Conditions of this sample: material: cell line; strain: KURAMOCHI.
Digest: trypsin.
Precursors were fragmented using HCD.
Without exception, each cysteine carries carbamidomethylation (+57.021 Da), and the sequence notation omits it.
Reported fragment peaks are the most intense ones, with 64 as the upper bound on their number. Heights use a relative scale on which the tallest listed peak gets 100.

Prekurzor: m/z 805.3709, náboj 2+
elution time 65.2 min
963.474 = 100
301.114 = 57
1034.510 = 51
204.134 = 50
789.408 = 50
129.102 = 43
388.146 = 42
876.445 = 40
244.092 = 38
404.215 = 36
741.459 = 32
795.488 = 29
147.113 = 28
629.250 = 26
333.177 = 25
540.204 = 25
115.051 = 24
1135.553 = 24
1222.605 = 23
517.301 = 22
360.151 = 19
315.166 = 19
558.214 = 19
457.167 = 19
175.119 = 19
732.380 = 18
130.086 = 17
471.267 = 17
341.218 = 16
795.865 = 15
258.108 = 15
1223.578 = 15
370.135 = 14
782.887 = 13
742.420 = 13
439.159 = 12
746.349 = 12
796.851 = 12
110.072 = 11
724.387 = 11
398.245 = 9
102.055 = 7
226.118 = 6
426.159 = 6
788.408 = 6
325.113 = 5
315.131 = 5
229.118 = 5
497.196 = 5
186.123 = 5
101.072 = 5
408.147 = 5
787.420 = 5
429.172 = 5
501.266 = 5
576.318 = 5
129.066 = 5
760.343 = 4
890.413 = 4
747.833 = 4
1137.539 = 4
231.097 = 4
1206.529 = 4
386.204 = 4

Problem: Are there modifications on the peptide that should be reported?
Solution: Yes; carbamylation on the N-terminus.

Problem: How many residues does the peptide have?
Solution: 17 residues in total.

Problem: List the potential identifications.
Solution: [+43.0058]-AEGSSTASSGSQLAEGK - firm

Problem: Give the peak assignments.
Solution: Imm-Q 101.07, Imm-E 102.06, b1 115.05, y1-H2O 129.10, y1-NH3 130.09, y1 147.11, y2-H2O 186.12, y2 204.13, b2 244.09, internal AEG 258.11, b3 301.11, y3-H2O 315.17, y3 333.18, a4 360.15, b4-H2O 370.14, y4-H2O 386.20, b4 388.15, y4 404.22, b5-H2O 457.17, y5 517.30, b6-H2O 558.21, b7-H2O 629.25, y7 732.38, y8 789.41, prec-NH3(2+) 796.85, y9 876.45, y10 963.47, y11 1034.51, y12 1135.55, b13 1206.53, y13 1222.61

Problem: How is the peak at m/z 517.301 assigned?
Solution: m/z 517.301 is assigned as y5, that is, the last 5 residues (LAEGK), charge 1+.

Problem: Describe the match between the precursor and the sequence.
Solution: Expected m/z 805.3686; deviation +2.8 ppm.

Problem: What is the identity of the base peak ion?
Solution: m/z: 963.474 | Ion: y10 | Description: the last 10 residues (SSGSQLAEGK), charge 1+

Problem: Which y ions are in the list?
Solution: y1, y2, y3, y4, y5, y7, y8, y9, y10, y11, y12 and y13.